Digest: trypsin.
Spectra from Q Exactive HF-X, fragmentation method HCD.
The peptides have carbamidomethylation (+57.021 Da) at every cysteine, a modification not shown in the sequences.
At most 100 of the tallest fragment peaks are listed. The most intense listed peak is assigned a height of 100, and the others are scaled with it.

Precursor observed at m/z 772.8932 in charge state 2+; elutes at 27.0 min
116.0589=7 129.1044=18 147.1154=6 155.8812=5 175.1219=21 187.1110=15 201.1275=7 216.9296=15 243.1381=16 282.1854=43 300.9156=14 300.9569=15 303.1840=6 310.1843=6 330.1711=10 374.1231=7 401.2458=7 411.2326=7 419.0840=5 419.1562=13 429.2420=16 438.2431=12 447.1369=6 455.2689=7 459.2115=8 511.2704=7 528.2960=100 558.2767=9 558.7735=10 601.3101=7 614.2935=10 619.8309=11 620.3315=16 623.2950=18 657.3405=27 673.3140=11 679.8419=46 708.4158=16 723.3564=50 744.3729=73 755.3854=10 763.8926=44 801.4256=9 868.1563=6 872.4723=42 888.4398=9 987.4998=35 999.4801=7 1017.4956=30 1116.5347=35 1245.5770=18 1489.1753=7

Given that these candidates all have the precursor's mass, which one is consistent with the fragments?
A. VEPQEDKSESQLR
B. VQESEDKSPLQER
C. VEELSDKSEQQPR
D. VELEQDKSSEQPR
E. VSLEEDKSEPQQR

VSLEEDKSEPQQR, choice E. Looking at matched b and y ions, we get 2 for A, 3 for B, 10 for C, 2 for D and 17 for E.

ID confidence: 99%
Fragment annotation:
175.12: y1+
303.18: y2+
528.30: y4+
657.34: y5+
744.37: y6+
872.47: y7+
987.50: y8+
1116.53: y9+
558.77: y9++
1245.58: y10+
623.30: y10++
679.84: y11++
723.36: y12++
187.11: b2+
429.24: b4+
558.28: b5+
673.31: b6+
888.44: b8+
1017.50: b9+
511.27: y4-NH3+
614.29: y10-H2O++
282.19: b3-H2O+
411.23: b4-H2O+
999.48: b9-H2O+
401.25: a4+
763.89: p-H2O++
201.13: int. SL
243.14: int. LE
330.17: int. SLE
374.12: int. EED
459.21: int. SLEE